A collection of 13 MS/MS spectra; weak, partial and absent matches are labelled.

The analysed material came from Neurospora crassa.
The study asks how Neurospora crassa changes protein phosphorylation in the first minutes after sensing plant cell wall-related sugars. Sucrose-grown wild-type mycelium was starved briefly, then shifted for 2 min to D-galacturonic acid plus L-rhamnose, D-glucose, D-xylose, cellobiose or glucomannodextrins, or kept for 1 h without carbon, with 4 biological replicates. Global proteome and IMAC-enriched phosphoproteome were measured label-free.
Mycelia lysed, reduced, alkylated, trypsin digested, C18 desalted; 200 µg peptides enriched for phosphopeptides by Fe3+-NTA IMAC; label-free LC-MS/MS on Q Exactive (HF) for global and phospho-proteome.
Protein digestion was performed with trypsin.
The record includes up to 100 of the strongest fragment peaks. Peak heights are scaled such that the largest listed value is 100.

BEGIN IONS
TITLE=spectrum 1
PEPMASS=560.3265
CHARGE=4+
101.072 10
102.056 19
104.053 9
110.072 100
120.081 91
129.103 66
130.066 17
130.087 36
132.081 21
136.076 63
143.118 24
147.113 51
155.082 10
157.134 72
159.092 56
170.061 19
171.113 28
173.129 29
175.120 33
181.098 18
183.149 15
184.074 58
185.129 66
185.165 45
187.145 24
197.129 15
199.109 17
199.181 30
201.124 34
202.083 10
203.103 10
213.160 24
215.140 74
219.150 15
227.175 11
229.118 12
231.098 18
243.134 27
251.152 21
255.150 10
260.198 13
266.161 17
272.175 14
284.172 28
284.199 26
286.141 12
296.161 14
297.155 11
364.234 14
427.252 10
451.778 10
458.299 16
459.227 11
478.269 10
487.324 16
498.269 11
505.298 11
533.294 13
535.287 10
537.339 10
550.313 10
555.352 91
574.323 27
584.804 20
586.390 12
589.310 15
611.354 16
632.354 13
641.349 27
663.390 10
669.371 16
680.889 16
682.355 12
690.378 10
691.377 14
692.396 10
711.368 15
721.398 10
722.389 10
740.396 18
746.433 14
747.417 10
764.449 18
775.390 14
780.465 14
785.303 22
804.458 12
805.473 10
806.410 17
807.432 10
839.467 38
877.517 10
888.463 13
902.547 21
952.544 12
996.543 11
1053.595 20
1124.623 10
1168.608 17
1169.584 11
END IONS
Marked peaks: imm H = 110.07, y1-H2O = 129.10, y1-NH3 = 130.09, imm Y = 136.08, y1 = 147.11, imm W = 159.09, y2 = 260.20, a2 = 272.18, internal PPT = 296.16, internal LLH = 364.23, y8^2+ = 451.78, y4 = 458.30, internal PPTY = 459.23, y5-H2O = 537.34, b4 = 550.31, y5 = 555.35, y11^2+ = 632.35, b5 = 663.39, y12^2+ = 680.89, b6-H2O = 746.43, b6 = 764.45, b7 = 877.52, y8 = 902.55
Candidate peptides: {"WLLHITLPPTYPLHPPTIK as its M+1 isotope": "99%"}
Intensity explained: 30%
Measured neutral mass: 2237.277 Da (M+1 peak)
Order not fixed by the main ion series: W1-H4, P9-Y11, P12-H14, P16-T17

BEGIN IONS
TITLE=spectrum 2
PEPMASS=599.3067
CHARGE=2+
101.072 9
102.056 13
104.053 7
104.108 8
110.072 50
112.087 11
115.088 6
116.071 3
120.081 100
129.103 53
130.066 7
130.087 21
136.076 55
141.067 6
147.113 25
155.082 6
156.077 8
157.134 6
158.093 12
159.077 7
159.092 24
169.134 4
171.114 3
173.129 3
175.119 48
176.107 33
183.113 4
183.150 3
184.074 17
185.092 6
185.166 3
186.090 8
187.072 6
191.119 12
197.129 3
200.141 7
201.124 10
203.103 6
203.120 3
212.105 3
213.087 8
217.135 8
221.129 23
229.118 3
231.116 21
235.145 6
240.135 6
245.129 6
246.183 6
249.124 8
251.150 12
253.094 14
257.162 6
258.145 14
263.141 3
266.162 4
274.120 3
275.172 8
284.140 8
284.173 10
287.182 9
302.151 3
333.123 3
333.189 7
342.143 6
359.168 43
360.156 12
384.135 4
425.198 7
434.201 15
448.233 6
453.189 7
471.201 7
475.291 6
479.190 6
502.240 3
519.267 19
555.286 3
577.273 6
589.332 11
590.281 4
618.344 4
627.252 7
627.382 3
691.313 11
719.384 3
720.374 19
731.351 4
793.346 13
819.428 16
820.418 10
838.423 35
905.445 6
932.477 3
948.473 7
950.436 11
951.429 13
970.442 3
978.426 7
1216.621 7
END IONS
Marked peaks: imm Q = 101.07, imm E = 102.06, imm M = 104.05, imm F = 120.08, y1-H2O = 129.10, y1-NH3 = 130.09, y1 = 147.11, a2 = 221.13, b2-H2O = 231.12, b2 = 249.12, y2-H2O = 257.16, y2-NH3 = 258.15, y2 = 275.17, internal MNS = 333.12, b3-H2O = 360.16, y4 = 475.29, y5 = 589.33, y6 = 720.37
Candidate peptides: {"FTEVMNSLQK as its M+1 isotope": "99%"}
Intensity explained: 31%
Measured neutral mass: 1196.599 Da (M+1 peak)
Order not fixed by the main ion series: F1-T2, E3-V4, S7-L8

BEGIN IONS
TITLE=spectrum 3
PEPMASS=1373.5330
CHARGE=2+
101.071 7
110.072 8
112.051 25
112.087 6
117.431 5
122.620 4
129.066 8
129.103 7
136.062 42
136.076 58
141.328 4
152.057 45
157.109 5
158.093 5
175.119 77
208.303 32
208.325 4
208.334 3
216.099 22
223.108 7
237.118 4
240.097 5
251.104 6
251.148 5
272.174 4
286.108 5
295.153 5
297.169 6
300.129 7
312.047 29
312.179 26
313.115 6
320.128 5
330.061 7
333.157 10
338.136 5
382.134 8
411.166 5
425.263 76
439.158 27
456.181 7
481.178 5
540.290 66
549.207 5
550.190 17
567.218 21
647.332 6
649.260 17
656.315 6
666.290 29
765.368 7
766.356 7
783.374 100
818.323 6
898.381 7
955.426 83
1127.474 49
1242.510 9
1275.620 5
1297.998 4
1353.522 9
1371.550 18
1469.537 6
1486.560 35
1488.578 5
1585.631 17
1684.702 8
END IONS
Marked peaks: a2 = 101.07, imm H = 110.07, imm R-NH3 = 112.09, b2 = 129.07, imm Y = 136.08, y1-H2O = 157.11, y1-NH3 = 158.09, y1 = 175.12, b3 = 216.10, internal SY-CO = 223.11, internal SY = 251.10, y2-NH3 = 295.15, internal NGQ = 300.13, y2 = 312.18, internal SYS = 338.14, y3 = 425.26, y4 = 540.29, y7-H2O = 765.37, y7-NH3 = 766.36, y7 = 783.37, y17-NH3^2+ = 898.38, y9 = 955.43, y11 = 1127.47, y12 = 1242.51, y13-H2O = 1353.52, y13 = 1371.55, y14-NH3 = 1469.54, y14 = 1486.56, y15 = 1585.63, y16 = 1684.70
Candidate peptides: {"GASYSS(ph)ENGQVVDEDGDGDGADDLHR as its M+1 isotope": "45%", "GASYS(ph)SENGQVVDEDGDGDGADDLHR as its M+1 isotope": "40%", "GAS(ph)YSSENGQVVDEDGDGDGADDLHR as its M+1 isotope": "10%"}
Measured neutral mass: 2745.051 Da (M+1 peak)

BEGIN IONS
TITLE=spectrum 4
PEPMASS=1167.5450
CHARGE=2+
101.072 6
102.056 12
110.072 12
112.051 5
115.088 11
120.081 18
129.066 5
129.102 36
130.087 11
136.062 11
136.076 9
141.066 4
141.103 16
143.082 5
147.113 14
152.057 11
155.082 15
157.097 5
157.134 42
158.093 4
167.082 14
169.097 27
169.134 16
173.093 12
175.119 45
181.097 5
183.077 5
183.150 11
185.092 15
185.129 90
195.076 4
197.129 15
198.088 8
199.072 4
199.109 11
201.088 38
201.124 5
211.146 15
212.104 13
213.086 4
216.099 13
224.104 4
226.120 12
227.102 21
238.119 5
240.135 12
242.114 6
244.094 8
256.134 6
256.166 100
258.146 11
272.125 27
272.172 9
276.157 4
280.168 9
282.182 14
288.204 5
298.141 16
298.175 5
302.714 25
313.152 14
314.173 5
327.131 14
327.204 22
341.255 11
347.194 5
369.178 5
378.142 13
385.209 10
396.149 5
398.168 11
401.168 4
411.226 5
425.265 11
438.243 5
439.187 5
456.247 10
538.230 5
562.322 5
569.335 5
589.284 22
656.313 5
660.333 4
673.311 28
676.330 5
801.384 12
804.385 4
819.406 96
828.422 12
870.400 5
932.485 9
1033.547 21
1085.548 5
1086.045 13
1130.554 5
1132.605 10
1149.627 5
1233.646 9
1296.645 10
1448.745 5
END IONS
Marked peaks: imm Q = 101.07, imm H = 110.07, b2-H2O = 155.08, y1-NH3 = 158.09, b2 = 173.09, y1 = 175.12, internal GTG-H2O = 198.09, internal GTG = 216.10, y2 = 288.20, b4-H3PO4 = 313.15, y3 = 425.27, y4 = 562.32, y6 = 819.41, y7 = 932.49, y8 = 1033.55, y9 = 1132.61, y10 = 1233.65, y12 = 1448.75
Candidate peptides: {"ATT(ph)GTGTGSASQTVTIPC(cam)HHIR as its M+1 isotope": "30%", "ATTGT(ph)GTGSASQTVTIPC(cam)HHIR as its M+1 isotope": "20%", "ATTGTGTGS(ph)ASQTVTIPC(cam)HHIR as its M+1 isotope": "20%", "ATTGTGT(ph)GSASQTVTIPC(cam)HHIR as its M+1 isotope": "15%"}
Measured neutral mass: 2333.075 Da (M+1 peak)

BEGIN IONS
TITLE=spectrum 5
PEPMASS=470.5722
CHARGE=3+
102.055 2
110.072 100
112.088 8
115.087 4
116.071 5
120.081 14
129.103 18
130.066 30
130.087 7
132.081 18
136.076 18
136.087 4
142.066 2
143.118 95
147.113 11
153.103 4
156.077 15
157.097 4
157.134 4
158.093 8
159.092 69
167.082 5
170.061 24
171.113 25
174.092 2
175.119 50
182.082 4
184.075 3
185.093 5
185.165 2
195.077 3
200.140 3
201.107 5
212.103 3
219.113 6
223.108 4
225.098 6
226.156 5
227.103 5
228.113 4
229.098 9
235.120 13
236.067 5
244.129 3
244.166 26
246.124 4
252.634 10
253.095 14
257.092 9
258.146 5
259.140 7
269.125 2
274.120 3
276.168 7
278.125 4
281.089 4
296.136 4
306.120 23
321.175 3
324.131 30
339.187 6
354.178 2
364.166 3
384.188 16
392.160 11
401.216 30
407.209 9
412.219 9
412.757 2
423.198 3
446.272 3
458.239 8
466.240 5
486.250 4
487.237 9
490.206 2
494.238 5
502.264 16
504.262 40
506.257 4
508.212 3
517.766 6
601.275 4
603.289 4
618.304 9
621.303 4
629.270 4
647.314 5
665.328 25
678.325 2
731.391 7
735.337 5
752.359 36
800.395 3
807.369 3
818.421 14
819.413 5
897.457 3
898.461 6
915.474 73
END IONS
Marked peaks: imm H = 110.07, imm R-NH3 = 112.09, a2 = 143.12, b2-H2O = 153.10, internal PS-CO = 157.10, y1-NH3 = 158.09, internal PS-H2O = 167.08, b2 = 171.11, y1 = 175.12, internal PS = 185.09, internal NP = 212.10, internal DH-CO = 225.10, internal HP = 235.12, y4^2+ = 252.63, internal DH = 253.10, y2-NH3 = 259.14, y2 = 276.17, internal ADH = 324.13, y3 = 407.21, internal PSLN = 412.22, internal VADH = 423.20, y8^2+ = 458.24, a5 = 466.24, y4-H2O = 486.25, y4-NH3 = 487.24, b5 = 494.24, y4 = 504.26, y9-H2O^2+ = 517.77, y5-NH3 = 601.28, y5 = 618.30, b7 = 678.33, y6 = 731.39, y7 = 818.42, y8-H2O = 897.46, y8-H2O M+1 = 898.46, y8 = 915.47
Candidate peptides: {"AVADHPSLNPMTR as its M+1 isotope": "99%"}
Intensity explained: 51%
Measured neutral mass: 1408.695 Da (M+1 peak)
Order not fixed by the main ion series: A1-V2, A3-H5

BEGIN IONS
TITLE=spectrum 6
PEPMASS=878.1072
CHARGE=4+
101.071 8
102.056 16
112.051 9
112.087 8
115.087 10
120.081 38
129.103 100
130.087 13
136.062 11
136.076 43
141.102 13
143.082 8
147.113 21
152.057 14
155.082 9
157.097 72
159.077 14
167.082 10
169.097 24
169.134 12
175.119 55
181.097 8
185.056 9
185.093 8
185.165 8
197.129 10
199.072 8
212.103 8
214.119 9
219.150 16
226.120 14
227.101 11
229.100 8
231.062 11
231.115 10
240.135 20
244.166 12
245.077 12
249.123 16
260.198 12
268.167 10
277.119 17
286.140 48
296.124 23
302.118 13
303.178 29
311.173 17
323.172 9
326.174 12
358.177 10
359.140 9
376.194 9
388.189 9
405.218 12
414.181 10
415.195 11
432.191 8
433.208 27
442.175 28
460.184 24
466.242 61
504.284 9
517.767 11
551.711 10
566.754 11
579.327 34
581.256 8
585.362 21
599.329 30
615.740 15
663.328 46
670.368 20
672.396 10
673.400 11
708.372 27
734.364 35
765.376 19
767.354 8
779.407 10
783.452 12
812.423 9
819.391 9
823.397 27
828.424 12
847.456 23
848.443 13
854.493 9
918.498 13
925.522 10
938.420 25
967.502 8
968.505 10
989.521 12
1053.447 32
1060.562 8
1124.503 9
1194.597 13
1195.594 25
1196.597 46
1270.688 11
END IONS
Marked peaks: imm Q = 101.07, imm E = 102.06, imm R-NH3 = 112.09, imm F = 120.08, a2 = 129.10, imm Y = 136.08, b2 = 157.10, y1 = 175.12, internal VGG = 214.12, b3 = 286.14, y2 = 303.18, b4-H2O = 415.20, b4 = 433.21, y3 = 466.24, y4 = 579.33, y5 = 708.37, y6 = 823.40, y7 = 938.42, y8 = 1053.45
Candidate peptides: {"GVEFVGGGTS(ph)NGYNFKDEDDTDADDDELYQR as its M+1 isotope": "35%", "GVEFVGGGT(ph)SNGYNFKDEDDTDADDDELYQR as its M+1 isotope": "20%", "GVEFVGGGTSNGYNFKDEDDT(ph)DADDDELYQR as its M+1 isotope": "15%", "GVEFVGGGTSNGY(ph)NFKDEDDTDADDDELYQR as its M+1 isotope": "10%"}
Measured neutral mass: 3508.400 Da (M+1 peak)

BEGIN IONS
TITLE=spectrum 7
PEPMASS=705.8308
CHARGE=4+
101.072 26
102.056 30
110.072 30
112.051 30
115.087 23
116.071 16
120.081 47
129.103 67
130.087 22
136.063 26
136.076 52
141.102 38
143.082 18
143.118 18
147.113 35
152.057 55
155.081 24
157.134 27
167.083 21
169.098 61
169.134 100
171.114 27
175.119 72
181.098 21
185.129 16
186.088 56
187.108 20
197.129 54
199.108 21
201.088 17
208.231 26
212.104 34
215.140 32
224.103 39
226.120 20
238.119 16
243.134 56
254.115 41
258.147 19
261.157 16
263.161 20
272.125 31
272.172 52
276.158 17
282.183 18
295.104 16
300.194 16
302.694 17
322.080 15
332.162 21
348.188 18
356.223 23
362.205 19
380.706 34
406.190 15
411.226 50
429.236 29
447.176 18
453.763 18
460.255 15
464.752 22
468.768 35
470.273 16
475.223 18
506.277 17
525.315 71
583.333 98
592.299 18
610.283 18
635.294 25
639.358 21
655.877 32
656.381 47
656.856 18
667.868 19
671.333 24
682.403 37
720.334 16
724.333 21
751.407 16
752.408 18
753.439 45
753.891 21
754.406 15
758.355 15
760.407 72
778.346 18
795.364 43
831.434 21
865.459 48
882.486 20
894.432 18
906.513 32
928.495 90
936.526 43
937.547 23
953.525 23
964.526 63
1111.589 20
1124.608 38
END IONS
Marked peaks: -
Candidate peptides: unknown
Measured neutral mass: 2819.294 Da

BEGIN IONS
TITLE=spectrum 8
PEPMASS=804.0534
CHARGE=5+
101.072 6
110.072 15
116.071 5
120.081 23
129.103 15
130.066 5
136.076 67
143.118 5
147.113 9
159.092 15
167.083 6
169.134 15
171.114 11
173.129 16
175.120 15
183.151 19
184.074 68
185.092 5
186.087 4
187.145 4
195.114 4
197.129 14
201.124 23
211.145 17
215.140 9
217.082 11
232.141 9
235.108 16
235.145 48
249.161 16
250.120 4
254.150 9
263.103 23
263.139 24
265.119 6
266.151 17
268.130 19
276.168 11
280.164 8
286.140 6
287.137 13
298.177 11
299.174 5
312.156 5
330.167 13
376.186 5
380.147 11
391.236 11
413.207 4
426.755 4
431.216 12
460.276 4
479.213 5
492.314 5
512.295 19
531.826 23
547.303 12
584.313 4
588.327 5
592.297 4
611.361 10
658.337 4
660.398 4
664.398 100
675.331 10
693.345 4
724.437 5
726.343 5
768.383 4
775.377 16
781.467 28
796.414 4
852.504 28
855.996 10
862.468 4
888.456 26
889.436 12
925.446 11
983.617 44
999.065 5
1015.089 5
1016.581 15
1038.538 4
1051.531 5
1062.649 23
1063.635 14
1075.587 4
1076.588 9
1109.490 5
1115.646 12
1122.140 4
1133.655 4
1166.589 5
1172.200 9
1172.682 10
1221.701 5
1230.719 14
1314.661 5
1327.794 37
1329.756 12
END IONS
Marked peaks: imm Q = 101.07, imm H = 110.07, imm Y = 136.08, y1 = 175.12, a2 = 235.15, b2 = 263.14, internal PPA = 266.15, internal TPS-H2O = 268.13, internal TPV-H2O = 280.16, internal TPS = 286.14, internal TGQ = 287.14, internal TPV = 298.18, internal TDI-H2O = 312.16, internal TDI = 330.17, internal YTD = 380.15, y7^2+ = 391.24, y8^2+ = 426.76, internal TDIT = 431.22, b4 = 479.21, y4 = 512.30, y10^2+ = 531.83, b5 = 592.30, y5 = 611.36, y13^2+ = 664.40, b6-H2O = 675.33, b6 = 693.35, y6 = 724.44, y7 = 781.47, y8 = 852.50, y10 = 1062.65, y22^2+ = 1172.20, y23^2+ = 1221.70, y12 = 1230.72, b13-H2O = 1314.66, y13 = 1327.79
Candidate peptides: {"VYTDITPSTPVTGQLVTTLLSHLHLPPAPLAGLVHSLR as its M+1 isotope": "85%"}
Intensity explained: 47%
Measured neutral mass: 4015.231 Da (M+1 peak)
Order not fixed by the main ion series: V1-Y2, T3-D4, P7-L15, T17-L25, P27-A28, P29-L30, H35-L37

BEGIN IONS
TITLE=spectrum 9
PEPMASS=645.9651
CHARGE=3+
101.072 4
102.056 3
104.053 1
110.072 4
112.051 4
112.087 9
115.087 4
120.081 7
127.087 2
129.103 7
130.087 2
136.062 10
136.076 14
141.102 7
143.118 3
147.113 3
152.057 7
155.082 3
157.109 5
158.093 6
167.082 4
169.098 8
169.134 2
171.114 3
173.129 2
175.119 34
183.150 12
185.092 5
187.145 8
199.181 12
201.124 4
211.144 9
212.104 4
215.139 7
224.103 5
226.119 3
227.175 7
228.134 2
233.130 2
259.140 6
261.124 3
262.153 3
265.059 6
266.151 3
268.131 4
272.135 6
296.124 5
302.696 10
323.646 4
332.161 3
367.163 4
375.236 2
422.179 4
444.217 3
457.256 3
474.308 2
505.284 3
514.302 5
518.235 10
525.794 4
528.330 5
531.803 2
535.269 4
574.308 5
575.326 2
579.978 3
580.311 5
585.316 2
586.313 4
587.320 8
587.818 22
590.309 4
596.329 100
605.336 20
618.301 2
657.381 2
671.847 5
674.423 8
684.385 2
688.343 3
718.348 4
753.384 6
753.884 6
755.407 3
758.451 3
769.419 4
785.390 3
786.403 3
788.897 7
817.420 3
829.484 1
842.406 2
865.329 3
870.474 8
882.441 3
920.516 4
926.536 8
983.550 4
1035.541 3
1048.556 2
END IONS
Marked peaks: -
Candidate peptides: no confident match
Measured neutral mass: 1934.873 Da

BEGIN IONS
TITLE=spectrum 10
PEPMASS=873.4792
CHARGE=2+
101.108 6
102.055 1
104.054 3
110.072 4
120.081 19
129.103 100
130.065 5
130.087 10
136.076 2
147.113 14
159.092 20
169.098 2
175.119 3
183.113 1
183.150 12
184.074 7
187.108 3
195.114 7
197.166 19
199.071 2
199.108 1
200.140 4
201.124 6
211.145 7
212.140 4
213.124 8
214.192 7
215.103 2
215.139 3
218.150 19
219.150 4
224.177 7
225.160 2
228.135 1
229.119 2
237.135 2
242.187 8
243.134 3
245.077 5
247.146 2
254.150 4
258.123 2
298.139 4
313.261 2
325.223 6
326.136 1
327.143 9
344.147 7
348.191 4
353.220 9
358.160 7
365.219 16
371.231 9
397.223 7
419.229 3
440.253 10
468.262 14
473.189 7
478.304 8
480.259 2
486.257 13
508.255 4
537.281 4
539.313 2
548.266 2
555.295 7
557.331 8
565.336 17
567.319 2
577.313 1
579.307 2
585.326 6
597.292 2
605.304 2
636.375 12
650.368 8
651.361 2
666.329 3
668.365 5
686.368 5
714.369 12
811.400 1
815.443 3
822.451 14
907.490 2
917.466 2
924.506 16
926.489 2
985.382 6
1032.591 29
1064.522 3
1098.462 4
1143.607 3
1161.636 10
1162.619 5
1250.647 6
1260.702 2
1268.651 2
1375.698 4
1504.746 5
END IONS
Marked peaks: a1 = 101.11, imm E = 102.06, imm F = 120.08, y1-H2O = 129.10, y1-NH3 = 130.09, y1 = 147.11, imm W = 159.09, internal PI-CO = 183.15, internal DV-CO = 187.11, y2-H2O = 200.14, y2-NH3 = 201.12, internal PI = 211.15, a2 = 214.19, internal DV = 215.10, internal IE-CO = 215.14, y2 = 218.15, b2-H2O = 224.18, b2-NH3 = 225.16, internal VE = 229.12, b2 = 242.19, internal IE = 243.13, internal ED = 245.08, internal WA = 258.12, internal EDV-H2O = 326.14, internal EDV = 344.15, y3-NH3 = 348.19, b3-H2O = 353.22, internal IED = 358.16, y3 = 365.22, b3 = 371.23, internal PIW = 397.22, internal ASLF = 419.23, internal PIWA = 468.26, internal EDVE = 473.19, y4 = 478.30, b4 = 486.26, internal PIWAS = 555.30, a5 = 557.33, y5 = 565.34, b5-H2O = 567.32, b5 = 585.33, y6 = 636.38, b6 = 714.37, y7 = 822.45, b8 = 924.51, y9 = 1032.59, y10 = 1161.64, b11-H2O = 1250.65, y11 = 1260.70, b11 = 1268.65
Candidate peptides: {"KIEDVEPIWASLFAK": "99%"}
Precursor error: +2.2 ppm
Intensity explained: 73%
Measured neutral mass: 1744.944 Da
Order not fixed by the main ion series: K1-I2, P7-I8

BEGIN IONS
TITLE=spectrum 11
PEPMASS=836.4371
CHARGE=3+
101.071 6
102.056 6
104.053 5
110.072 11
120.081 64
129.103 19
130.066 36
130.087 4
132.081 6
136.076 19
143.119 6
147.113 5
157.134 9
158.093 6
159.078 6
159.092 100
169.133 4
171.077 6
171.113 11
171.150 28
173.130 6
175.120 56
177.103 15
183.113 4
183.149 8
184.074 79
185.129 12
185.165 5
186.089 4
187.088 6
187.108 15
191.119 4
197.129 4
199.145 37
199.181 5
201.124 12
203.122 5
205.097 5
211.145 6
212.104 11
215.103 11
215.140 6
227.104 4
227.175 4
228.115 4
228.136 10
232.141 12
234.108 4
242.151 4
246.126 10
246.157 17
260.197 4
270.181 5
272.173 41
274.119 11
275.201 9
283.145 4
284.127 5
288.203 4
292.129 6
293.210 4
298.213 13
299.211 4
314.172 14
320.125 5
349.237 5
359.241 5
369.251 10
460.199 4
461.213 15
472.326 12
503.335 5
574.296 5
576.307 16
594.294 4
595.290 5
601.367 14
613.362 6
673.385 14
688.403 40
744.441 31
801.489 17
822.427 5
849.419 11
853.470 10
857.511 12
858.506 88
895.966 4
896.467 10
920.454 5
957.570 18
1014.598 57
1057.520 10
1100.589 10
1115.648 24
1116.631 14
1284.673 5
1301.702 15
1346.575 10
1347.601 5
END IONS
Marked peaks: imm E = 102.06, imm F = 120.08, internal GL-CO = 143.12, internal AL-CO = 157.13, y1-NH3 = 158.09, internal TG = 159.08, imm W = 159.09, internal GL = 171.11, internal LS-CO = 173.13, y1 = 175.12, a2 = 177.10, internal LS-H2O = 183.11, internal AL = 185.13, internal GAG = 186.09, b2-H2O = 187.09, internal IL-CO = 199.18, internal LS = 201.12, b2 = 205.10, internal IL = 227.18, internal GGL = 228.14, y2 = 246.16, internal VGL = 270.18, b3-H2O = 274.12, b3 = 292.13, internal ILA = 298.21, y3 = 359.24, b4-H2O = 460.20, y4 = 472.33, y5 = 601.37, y6 = 688.40, y7 = 801.49, y8 = 858.51, y9 = 957.57, y10 = 1014.60, y11 = 1115.65, y12 = 1301.70
Candidate peptides: {"GFSWGAGGLSTALWTGVGLSEILAR as its M+1 isotope": "99%"}
Intensity explained: 50%
Measured neutral mass: 2506.289 Da (M+1 peak)
Order not fixed by the main ion series: G1-F2, W4-L13

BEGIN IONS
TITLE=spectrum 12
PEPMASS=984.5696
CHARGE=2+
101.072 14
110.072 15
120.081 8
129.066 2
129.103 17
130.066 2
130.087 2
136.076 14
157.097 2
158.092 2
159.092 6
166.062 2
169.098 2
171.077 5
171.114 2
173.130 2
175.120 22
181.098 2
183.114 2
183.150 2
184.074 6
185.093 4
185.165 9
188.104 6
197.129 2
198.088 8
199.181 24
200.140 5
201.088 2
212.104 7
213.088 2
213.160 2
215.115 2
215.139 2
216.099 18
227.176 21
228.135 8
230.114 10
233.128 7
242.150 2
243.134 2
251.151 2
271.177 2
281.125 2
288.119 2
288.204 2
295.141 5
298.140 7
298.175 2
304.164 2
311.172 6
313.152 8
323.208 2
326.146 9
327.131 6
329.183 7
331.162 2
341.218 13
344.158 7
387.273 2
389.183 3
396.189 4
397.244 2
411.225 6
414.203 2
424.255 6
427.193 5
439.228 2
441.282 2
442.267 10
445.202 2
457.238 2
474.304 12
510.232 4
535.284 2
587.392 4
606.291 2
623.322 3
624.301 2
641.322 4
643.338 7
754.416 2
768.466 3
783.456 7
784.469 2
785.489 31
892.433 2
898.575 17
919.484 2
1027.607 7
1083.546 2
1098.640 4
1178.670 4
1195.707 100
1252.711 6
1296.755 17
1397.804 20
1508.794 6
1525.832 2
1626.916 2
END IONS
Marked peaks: imm Q = 101.07, y1-NH3 = 158.09, internal PA = 169.10, y1 = 175.12, internal VL-CO = 185.17, internal NT-CO = 188.10, internal TI-H2O = 197.13, internal NT-H2O = 198.09, a2 = 199.18, internal IN-CO = 200.14, internal AE = 201.09, internal TQ-H2O = 212.10, internal VL = 213.16, internal TI = 215.14, internal NT = 216.10, b2 = 227.18, internal IN = 228.14, internal TQ = 230.11, internal EL = 243.13, y2-NH3 = 271.18, y2 = 288.20, internal PAE = 298.14, internal INT-H2O = 311.17, internal TQT-H2O = 313.15, b3-H2O = 323.21, internal NTQ-H2O = 326.15, internal INT = 329.18, internal TQT = 331.16, b3 = 341.22, internal NTQ = 344.16, y3 = 387.27, internal PAEL = 411.23, b4-H2O = 424.26, b4 = 442.27, internal NTQT = 445.20, internal INTQ = 457.24, y4 = 474.30, y5 = 587.39, b7-H2O = 754.42, y7-NH3 = 768.47, y7 = 785.49, y8 = 898.58, y11-NH3 = 1178.67, y11 = 1195.71, y12 = 1296.76, y13 = 1397.80, y15 = 1626.92
Candidate peptides: {"IINTQTTPAELPTISVLR as its M+1 isotope": "99%"}
Intensity explained: 69%
Measured neutral mass: 1967.125 Da (M+1 peak)
Order not fixed by the main ion series: P8-E10, P12-T13

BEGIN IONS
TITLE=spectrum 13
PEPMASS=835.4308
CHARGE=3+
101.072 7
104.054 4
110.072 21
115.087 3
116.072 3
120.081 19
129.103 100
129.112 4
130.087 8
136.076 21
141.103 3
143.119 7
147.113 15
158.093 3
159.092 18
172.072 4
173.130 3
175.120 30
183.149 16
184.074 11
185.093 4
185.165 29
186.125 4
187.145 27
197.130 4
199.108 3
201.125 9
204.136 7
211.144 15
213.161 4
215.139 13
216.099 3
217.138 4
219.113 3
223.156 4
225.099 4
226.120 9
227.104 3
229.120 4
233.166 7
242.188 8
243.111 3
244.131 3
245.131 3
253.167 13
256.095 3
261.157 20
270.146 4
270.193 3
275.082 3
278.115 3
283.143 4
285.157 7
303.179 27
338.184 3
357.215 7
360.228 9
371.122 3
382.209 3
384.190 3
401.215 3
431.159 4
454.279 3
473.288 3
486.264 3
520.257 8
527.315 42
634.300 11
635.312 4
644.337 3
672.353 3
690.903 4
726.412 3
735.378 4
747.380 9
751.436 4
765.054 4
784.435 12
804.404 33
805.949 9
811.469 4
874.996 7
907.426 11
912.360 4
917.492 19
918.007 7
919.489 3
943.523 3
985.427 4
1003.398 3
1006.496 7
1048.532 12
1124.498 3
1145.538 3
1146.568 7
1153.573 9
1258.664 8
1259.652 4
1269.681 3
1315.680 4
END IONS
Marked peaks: imm M = 104.05, y1-H2O = 129.10, y1-NH3 = 130.09, y1 = 147.11, imm W = 159.09, y2-H2O = 186.13, y2 = 204.14, b2 = 242.19, y3-NH3 = 244.13, y3 = 261.16, internal GLN = 285.16, b3 = 357.22, y4 = 360.23, internal DEW = 431.16, b4 = 486.26, y5 = 520.26, y6 = 634.30, y7 = 747.38, y8 = 804.40, y9 = 917.49, y10 = 1048.53, y12 = 1258.66
Candidate peptides: {"LKDEWTNGGKDPLMLGLNC(cam)VGGK as its M+2 isotope": "70%", "LKDEWTN(deam)GGKDPLMLGLNC(cam)VGGK as its M+1 isotope": "25%"}
Measured neutral mass: 2503.271 Da (M+2 peak)